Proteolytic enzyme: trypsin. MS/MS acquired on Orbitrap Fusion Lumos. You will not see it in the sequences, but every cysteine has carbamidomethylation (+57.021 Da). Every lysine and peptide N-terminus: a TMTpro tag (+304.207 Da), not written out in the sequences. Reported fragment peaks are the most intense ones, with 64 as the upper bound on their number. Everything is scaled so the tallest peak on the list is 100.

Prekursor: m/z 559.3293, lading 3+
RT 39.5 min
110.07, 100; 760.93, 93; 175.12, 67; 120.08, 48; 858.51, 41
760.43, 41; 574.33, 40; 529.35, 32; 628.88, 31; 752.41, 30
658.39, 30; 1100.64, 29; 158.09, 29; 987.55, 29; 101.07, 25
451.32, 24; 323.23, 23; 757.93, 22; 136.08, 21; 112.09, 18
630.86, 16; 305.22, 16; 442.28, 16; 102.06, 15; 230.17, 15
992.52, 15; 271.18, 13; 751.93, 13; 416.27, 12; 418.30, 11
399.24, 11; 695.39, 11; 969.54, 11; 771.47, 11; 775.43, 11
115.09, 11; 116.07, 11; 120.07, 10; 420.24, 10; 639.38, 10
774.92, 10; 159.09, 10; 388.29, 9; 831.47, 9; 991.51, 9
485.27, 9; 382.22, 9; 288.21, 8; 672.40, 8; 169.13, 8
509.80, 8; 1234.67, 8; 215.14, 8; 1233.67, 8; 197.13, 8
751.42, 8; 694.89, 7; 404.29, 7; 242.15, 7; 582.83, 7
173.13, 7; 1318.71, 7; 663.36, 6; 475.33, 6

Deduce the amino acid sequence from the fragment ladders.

A precursor at m/z 559.3293 with charge 3+ means a neutral mass of 1674.966 Da.

y series, read from the C-terminus, starting from water plus a proton (19.018):
y1 175.12: +156.10 = R
y2 288.21: +113.09 = L/I
y3 416.27: +128.06 = Q
y4 529.35: +113.08 = L/I
y5 658.39: +129.04 = E
y6 771.47: +113.08 = L/I
y7 858.51: +87.04 = S
y8 987.55: +129.04 = E
y9 1100.64: +113.09 = L/I
Subtract the last y ion from the whole peptide (MH+): 575.33 = possibly D + R, after taking off the terminal +304.21

That gives (575.33 Da)LESLELQLR; these steps do not settle the rest. Read L as L or I.

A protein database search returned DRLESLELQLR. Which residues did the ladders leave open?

575.33 Da is [TMTpro]-DR, whose residues add up to 575.335.
Calculated mass 1674.959 Da; observed 1674.966 Da.

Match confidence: very high, 99%
Annotated peaks:
ion	m/z
imm. Q	101.07
imm. E	102.06
imm. R-NH3	112.09
y1-NH3+	158.09
y1+	175.12
y2-NH3+	271.18
y2+	288.21
tag ion	305.22
y3-NH3+	399.24
y3+	416.27
b1+	420.24
y8-H2O++	485.27
b6++	509.80
y4+	529.35
b7++	574.33
y10++	628.88
b8++	630.86
y5+	658.39
b3-NH3+	672.40
b9++	694.89
b9++ isotope	695.39
b10++	751.42
b10++ isotope	751.93
y6+	771.47
y7+	858.51
y8-H2O+	969.54
y8+	987.55
y9+	1100.64